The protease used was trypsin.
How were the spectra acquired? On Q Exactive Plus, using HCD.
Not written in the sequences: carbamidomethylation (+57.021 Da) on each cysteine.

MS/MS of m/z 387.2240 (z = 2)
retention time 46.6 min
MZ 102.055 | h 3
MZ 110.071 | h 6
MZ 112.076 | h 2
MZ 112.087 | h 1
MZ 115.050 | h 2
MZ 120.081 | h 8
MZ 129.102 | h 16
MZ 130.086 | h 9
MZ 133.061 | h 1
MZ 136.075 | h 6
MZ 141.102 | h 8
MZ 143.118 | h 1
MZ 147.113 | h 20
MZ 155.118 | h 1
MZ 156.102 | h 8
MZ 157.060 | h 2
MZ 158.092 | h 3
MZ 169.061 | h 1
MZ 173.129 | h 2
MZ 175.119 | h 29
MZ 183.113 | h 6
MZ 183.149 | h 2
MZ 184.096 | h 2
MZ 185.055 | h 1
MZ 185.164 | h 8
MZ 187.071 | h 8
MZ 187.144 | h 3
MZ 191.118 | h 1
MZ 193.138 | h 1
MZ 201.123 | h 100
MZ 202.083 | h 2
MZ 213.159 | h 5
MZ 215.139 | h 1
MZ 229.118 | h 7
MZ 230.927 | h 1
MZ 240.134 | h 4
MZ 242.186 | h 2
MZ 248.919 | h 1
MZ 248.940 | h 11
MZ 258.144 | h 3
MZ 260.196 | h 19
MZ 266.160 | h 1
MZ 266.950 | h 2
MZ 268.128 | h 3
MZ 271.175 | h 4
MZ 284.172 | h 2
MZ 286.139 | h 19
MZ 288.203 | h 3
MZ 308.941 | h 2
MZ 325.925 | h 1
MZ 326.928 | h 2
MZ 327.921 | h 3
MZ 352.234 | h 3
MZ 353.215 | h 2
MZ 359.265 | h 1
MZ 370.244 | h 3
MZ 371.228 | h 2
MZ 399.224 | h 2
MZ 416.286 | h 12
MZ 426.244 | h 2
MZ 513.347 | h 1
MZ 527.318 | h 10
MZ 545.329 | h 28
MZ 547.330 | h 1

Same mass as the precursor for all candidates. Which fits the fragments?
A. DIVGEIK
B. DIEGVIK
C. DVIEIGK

B. A count of matched b and y ions gives 4 for A, 6 for B and 1 for C.

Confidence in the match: very strong
Fragment matches: 102.055 -> imm E | 129.102 -> y1-H2O | 130.086 -> y1-NH3 | 147.113 -> y1 | 169.061 -> int EG-H2O | 185.164 -> int VI-CO | 187.071 -> int EG | 201.123 -> a2 | 213.159 -> int VI | 229.118 -> b2 | 242.186 -> y2-H2O | 260.196 -> y2 | 268.128 -> int EGV-H2O | 286.139 -> int EGV | 359.265 -> y3 | 399.224 -> int IEGV | 416.286 -> y4 | 527.318 -> y5-H2O | 545.329 -> y5